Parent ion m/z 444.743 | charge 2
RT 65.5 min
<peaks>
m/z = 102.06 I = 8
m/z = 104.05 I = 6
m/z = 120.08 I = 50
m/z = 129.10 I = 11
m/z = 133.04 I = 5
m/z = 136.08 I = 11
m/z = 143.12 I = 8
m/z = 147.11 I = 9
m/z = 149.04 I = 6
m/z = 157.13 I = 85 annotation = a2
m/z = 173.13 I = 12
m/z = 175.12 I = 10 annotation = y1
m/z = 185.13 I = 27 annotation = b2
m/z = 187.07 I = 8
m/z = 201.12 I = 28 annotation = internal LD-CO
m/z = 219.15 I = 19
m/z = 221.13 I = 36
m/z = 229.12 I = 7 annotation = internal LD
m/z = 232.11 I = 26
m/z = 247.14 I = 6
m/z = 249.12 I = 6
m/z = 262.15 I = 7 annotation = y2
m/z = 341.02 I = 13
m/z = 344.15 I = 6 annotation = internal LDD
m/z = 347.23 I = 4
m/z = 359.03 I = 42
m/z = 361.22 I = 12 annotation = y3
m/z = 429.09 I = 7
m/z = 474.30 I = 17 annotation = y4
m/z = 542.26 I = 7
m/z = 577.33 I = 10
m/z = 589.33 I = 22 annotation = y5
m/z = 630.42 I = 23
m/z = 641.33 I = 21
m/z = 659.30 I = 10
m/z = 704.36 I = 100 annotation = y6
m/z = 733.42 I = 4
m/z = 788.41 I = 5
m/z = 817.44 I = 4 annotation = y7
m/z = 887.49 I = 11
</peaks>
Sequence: ALDDLVSR (99%)
Calculated monoisotopic mass: 887.4712 Da
Share of listed intensity explained: 46%
Cleavages seen: 7 of 7
Neutral mass: 887.471 Da
Order not shown by the fragments: none

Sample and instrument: The protein sample was treated with trypsin for digestion. Acquired on Orbitrap Exploris 480 with HCD.